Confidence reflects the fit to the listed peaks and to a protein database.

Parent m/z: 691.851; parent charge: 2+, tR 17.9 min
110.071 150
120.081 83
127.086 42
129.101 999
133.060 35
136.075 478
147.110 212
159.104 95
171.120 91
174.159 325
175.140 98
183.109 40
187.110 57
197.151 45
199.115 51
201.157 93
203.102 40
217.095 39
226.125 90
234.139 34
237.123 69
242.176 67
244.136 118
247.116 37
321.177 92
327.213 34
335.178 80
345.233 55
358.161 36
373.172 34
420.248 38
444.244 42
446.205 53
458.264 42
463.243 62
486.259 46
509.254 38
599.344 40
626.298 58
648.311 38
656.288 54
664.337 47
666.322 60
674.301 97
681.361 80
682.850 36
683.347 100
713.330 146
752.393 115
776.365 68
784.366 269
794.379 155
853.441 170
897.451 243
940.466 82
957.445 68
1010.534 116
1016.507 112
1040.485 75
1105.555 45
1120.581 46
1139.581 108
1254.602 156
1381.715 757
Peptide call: KDELIASYQGMK, 99%
Modifications: none
Chemical formula: C60H99N15O20S
Calculated mass: 1381.6912 Da
Share of listed intensity explained: 45%
Backbone bonds with an ion: 10 of 11
Measured neutral mass: 1381.687 Da
Residues the ladder does not order: Y8-Q9
Assigned peaks: y1-H2O at 129.101, immonium Y at 136.075, y1 at 147.110, y3 at 335.178, int. DEL at 358.161, b3 at 373.172, y4-NH3 at 446.205, a4 at 458.264, b4 at 486.259, b5 at 599.344, y5 at 626.298, prec-H2O^2+ at 682.850, prec-NH3^2+ at 683.347, y6 at 713.330, y7 at 784.366, y8 at 897.451, y9 at 1010.534, b10 at 1105.555, y10 at 1139.581, y11 at 1254.602

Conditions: Proteins were digested with trypsin.